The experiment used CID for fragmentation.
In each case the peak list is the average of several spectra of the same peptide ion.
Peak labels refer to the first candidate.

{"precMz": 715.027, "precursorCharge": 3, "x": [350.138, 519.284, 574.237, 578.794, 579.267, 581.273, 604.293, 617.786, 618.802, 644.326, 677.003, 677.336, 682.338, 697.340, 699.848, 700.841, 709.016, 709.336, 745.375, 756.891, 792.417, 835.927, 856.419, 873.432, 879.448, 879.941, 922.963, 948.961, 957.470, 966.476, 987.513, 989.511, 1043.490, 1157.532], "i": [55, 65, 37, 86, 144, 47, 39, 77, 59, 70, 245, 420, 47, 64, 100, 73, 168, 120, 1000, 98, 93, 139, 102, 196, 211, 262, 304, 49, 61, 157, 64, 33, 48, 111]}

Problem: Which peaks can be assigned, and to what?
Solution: 519.284 = y4; 579.267 = b13²⁺; 644.326 = y11²⁺; 677.003 = y19³⁺; 677.336 = y19³⁺ 13C; 699.848 = b15²⁺; 709.016 = p-H2O³⁺; 709.336 = p-NH3³⁺; 745.375 = y6; 756.891 = y13²⁺; 792.417 = y14²⁺; 835.927 = y15²⁺; 856.419 = b10; 873.432 = y7; 879.448 = y16²⁺; 879.941 = y16²⁺ 13C; 922.963 = y17²⁺; 957.470 = y18-H2O²⁺; 966.476 = y18²⁺; 1043.490 = y20²⁺; 1157.532 = b13

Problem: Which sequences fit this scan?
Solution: GGPSSSSAKPSVDIQPEWSVK (0.99)